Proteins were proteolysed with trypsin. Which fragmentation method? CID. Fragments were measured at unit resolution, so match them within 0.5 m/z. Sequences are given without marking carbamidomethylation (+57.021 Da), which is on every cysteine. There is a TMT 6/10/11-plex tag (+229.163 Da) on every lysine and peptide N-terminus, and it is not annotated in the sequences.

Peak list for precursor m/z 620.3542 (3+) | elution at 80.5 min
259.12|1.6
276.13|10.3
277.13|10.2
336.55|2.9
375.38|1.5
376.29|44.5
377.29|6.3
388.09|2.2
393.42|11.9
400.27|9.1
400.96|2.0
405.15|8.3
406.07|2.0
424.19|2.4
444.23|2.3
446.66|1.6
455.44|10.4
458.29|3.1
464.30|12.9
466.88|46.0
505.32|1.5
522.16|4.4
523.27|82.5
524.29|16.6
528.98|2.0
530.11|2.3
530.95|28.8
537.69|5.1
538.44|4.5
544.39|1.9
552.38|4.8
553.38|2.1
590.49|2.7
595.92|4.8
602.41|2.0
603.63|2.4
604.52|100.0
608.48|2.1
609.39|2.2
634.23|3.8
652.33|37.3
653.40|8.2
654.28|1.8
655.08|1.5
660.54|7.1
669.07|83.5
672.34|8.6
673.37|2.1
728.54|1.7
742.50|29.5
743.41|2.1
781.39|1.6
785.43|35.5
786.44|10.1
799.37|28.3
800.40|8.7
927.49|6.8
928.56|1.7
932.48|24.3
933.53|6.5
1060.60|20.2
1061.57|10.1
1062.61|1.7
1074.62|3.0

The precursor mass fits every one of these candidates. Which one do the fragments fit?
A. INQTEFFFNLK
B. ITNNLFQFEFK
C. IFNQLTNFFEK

The answer is B. Match counts for b and y ions: 4 for A, 14 for B and 7 for C.

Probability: 0.99
Peak annotations: 376.29 (y1), 377.29 (y1 isotope), 393.42 (b5^2), 400.27 (y4^2), 444.23 (b2), 455.44 (y5-H2O^2), 464.30 (y5^2), 466.88 (b6^2), 523.27 (y2), 524.29 (y2 isotope), 530.95 (b7^2), 537.69 (y6^2), 604.52 (b8^2), 634.23 (y3-H2O), 652.33 (y3), 653.40 (y3 isotope), 669.07 (b9^2), 672.34 (b4), 673.37 (b4 isotope), 742.50 (b10^2), 785.43 (b5), 786.44 (b5 isotope), 799.37 (y4), 800.40 (y4 isotope), 927.49 (y5), 928.56 (y5 isotope), 932.48 (b6), 933.53 (b6 isotope), 1060.60 (b7), 1061.57 (b7 isotope), 1074.62 (y6)